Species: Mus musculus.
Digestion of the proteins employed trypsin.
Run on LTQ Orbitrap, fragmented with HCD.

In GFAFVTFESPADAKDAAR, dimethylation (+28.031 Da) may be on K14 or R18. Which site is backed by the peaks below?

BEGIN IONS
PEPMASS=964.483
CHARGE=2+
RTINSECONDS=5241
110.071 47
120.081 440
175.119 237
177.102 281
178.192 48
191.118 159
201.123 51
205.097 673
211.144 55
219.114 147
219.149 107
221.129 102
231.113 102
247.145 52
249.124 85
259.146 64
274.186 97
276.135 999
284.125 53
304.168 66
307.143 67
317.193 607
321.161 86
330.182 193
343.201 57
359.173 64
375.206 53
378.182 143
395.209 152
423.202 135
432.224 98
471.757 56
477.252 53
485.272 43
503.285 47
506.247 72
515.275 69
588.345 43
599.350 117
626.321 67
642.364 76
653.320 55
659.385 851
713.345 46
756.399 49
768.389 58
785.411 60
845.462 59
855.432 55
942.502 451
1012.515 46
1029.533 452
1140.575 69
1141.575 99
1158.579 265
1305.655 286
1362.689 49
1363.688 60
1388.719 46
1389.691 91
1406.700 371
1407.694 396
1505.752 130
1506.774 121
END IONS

K14 bears the modification, and the peptide is GFAFVTFESPADAK[Dimethyl]DAAR. Ion evidence (y1 at 175.119, y3 at 317.193 and y4 at 432.224) fits K14, not R18.

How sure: 0.90
Interpreted peaks: 175.119 (y1); 317.193 (y3); 432.224 (y4); 588.345 (y5); 659.385 (y6); 845.462 (y8); 942.502 (y9); 471.757 (y9^2); 1029.533 (y10); 515.275 (y10^2); 1158.579 (y11); 1305.655 (y12); 653.320 (y12^2); 1406.700 (y13); 1505.752 (y14); 205.097 (b2); 276.135 (b3); 423.202 (b4); 642.364 (y6-17); 756.399 (y7-18); 1012.515 (y10-17); 1140.575 (y11-18); 1389.691 (y13-17); 177.102 (a2); 395.209 (a4); 191.118 (FA-28 internal); 201.123 (VT internal); 219.114 (FA internal); 219.149 (FV-28 internal); 221.129 (TF-28 internal); 231.113 (TF-18 internal); 247.145 (FV internal); 249.124 (TF internal); 284.125 (PAD internal); 343.201 (DAK[Dimethyl] internal); 120.081 (Imm-F); 1407.694 (y13 M+1)